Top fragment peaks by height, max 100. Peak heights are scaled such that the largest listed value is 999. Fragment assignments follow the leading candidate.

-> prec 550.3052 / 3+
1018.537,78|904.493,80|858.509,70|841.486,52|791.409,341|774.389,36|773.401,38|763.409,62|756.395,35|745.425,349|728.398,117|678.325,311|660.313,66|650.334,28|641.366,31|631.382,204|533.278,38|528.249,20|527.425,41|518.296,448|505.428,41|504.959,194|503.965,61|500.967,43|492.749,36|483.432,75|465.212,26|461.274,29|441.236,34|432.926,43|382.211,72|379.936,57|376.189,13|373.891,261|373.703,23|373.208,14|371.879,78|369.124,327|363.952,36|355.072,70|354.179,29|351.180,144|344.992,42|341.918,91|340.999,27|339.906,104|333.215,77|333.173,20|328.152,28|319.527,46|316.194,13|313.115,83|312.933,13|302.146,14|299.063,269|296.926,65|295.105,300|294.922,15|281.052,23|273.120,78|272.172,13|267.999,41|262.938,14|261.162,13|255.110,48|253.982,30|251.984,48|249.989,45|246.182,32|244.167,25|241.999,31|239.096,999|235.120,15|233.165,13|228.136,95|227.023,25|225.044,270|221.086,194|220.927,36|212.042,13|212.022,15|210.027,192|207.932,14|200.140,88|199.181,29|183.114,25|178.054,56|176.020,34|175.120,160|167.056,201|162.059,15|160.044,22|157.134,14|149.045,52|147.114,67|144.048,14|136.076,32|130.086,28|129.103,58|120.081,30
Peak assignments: 147.114 is y1 +K | 246.182 is y2 +V | 333.215 is y3 +S | 461.274 is y4 +Q | 518.296 is y5 +G | 631.382 is y6 +I | 316.194 is y6^2+ | 745.425 is y7 +N | 858.509 is y8 +L | 351.180 is b3 +VNH | 678.325 is b6 +PTE | 791.409 is b7 +I | 904.493 is b8 +L | 1018.537 is b9 +N | 129.103 is y1-H2O | 130.086 is y1-NH3 | 728.398 is y7-NH3 | 841.486 is y8-NH3 | 641.366 is y12-NH3^2+ | 333.173 is b3-H2O | 660.313 is b6-H2O | 773.401 is b7-H2O | 774.389 is b7-NH3 | 650.334 is a6 | 763.409 is a7 | 255.110 is internal GQS-H2O | 273.120 is internal GQS | 328.152 is internal PTE | 441.236 is internal PTEI | 465.212 is internal HPTE
Best match: VNHPTEILNIGQSVK
Est. probability: 99%
Could also be: n/a
Molecular formula: C72H121N21O23; Precursor mass error: -0.4 ppm; Cleavages seen: 10 of 14; Observed mass: 1647.894 Da; Stretches of unproven order: V1-H3, P4-E6

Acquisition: Enzyme: trypsin. Spectra from Q Exactive.